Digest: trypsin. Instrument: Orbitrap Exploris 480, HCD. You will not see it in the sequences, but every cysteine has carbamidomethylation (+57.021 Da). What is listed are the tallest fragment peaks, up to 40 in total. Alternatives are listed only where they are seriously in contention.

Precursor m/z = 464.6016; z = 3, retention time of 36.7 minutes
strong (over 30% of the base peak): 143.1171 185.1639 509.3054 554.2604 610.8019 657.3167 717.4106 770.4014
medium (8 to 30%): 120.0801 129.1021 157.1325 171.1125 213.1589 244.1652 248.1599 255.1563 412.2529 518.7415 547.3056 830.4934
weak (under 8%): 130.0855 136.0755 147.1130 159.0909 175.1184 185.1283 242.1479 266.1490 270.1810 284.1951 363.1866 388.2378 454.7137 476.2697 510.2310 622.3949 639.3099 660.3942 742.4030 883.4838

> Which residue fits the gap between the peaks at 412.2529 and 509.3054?
Measured gap 97.0525 versus residue mass 97.0528: a match to proline (P).

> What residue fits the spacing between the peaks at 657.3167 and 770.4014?
gap=113.0847; residue=leucine or isoleucine (L/I); residue mass=113.0841

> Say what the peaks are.
y1 +K = 147.11, y2 +P = 244.17, y4 +PA = 412.25, y5 +P = 509.31, y5^2+ = 255.16, y6 +I = 622.39, b5 = 657.32, b6 +L = 770.40, b7 +I = 883.48, y1-H2O = 129.10, y1-NH3 = 130.09, b5-H2O = 639.31, a6 = 742.40, internal-PPA = 266.15

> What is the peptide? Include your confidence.
ERELELIPPAPK (confidence 0.99)

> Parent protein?
Pre-mRNA-splicing factor Syf1/CRNKL1-like C-terminal HAT-repeats domain-containing protein (syf-3, A9D4S6), residues 44 to 55.

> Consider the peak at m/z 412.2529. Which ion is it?
m/z 412.2529 is assigned as y4, that is, the last 4 residues (PAPK), charge 1+.

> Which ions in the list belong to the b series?
b5, b6 and b7.